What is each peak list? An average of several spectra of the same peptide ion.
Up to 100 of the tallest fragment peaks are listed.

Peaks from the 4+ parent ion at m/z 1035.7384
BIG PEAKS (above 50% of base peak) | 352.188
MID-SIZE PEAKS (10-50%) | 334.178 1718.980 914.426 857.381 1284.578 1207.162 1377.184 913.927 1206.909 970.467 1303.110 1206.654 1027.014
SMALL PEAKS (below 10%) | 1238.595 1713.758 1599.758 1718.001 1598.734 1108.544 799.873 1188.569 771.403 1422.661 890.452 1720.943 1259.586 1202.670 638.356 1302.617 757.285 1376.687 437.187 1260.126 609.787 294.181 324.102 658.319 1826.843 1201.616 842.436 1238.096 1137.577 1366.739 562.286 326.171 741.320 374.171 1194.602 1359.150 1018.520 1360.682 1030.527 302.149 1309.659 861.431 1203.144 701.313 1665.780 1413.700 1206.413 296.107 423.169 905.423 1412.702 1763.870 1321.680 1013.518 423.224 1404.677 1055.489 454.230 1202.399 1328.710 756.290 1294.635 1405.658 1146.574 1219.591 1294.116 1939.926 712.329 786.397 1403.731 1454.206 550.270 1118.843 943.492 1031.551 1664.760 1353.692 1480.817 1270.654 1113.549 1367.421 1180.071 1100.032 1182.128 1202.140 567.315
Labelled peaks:
| m/z | ion |
|---|---|
| 294.181 | y2 |
| 423.224 | y3 |
| 701.313 | y5 |
| 1284.578 | y10 |
| 1598.734 | y13 |
| 799.873 | y13^2 |
| 1713.758 | y14 |
| 857.381 | y14^2 |
| 1826.843 | y15 |
| 913.927 | y15^2 |
| 1939.926 | y16 |
| 970.467 | y16^2 |
| 1027.014 | y17^2 |
| 1108.544 | y18^2 |
| 1188.569 | y19^2 |
| 1238.096 | y20^2 |
| 1302.617 | y21^2 |
| 1359.150 | y22^2 |
| 302.149 | b3 |
| 658.319 | b6 |
| 771.403 | b7 |
| 842.436 | b8 |
| 943.492 | b9 |
| 1665.780 | b15 |
| 905.423 | y15-NH3^2 |
| 1100.032 | y18-NH3^2 |
| 1294.116 | y21-NH3^2 |
| 326.171 | int(PID) |
| 423.169 | int(VC[Carbamidomethyl]Y) |
| 437.187 | int(C[Carbamidomethyl]YI) |
| 454.230 | int(PIDQ) |
| 550.270 | int(C[Carbamidomethyl]YIL) |
| 567.315 | int(PIDQL) |
| 638.356 | int(PIDQLA) |
| 914.426 | y15^2 M+1 |
| 1238.595 | y20^2 M+1 |
| 1294.635 | y21-NH3^2 M+1 |
| 1303.110 | y21^2 M+1 |
| 1599.758 | y13 M+1 |
Best candidate: GFPIDQLATDSN[Deamidated]YLEVC[Carbamidomethyl]YILLN[Deamidated]GEKPTQEQYDEFK (very strong)
Modified residues: deamidation on N12, carbamidomethylation on C17 and deamidation on N22; Chemical formula: C186H275N41O64S; Calculated monoisotopic mass: 4138.9245 Da; Share of listed intensity explained: 39%; Cleavages seen: 19 of 34; From protein: Citrate synthase (gltA, P0ABH7); Species: Escherichia coli; Order taken from the database: G1-P3, I4-Q6, D10-Y13, G23-K25, P26-Q30, Y31-D32, F34-K35

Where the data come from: Organism(s): Escherichia coli. The data were collected using HCD fragmentation.